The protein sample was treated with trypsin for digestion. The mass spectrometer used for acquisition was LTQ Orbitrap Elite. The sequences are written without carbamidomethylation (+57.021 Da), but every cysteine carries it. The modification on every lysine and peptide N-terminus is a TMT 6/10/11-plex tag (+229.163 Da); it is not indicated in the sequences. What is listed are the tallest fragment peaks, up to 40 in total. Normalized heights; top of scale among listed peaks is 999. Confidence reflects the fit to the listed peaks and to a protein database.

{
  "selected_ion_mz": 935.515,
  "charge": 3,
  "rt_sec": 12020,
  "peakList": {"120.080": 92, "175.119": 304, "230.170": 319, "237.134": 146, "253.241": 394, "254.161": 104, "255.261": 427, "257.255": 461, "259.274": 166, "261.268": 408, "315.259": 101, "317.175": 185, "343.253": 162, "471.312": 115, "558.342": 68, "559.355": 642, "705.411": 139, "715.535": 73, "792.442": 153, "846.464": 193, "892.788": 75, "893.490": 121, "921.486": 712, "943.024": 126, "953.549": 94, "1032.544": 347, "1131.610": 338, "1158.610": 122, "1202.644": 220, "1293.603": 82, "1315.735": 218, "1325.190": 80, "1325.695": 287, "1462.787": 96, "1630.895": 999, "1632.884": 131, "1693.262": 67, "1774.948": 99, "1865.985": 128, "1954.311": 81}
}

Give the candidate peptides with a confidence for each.
LQSFSEPRPAFLAVWTADTVALR (confidence 0.99)

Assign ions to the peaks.
* 120.080 = immonium F
* 175.119 = y1+
* 230.170 = cleaved tag
* 254.161 = internal PR
* 315.259 = a1+
* 343.253 = b1+
* 471.312 = b2+
* 558.342 = b3+
* 559.355 = y5+
* 705.411 = b4+
* 792.442 = b5+
* 846.464 = y8+
* 893.490 = a6+
* 921.486 = b6+
* 1032.544 = y9+
* 1131.610 = y10+
* 1158.610 = y21-H2O++
* 1202.644 = y11+
* 1315.735 = y12+
* 1325.695 = b10-NH3+
* 1462.787 = y13+
* 1630.895 = y15+

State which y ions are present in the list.
y1, y5, y8, y9, y10, y11, y12, y13 and y15.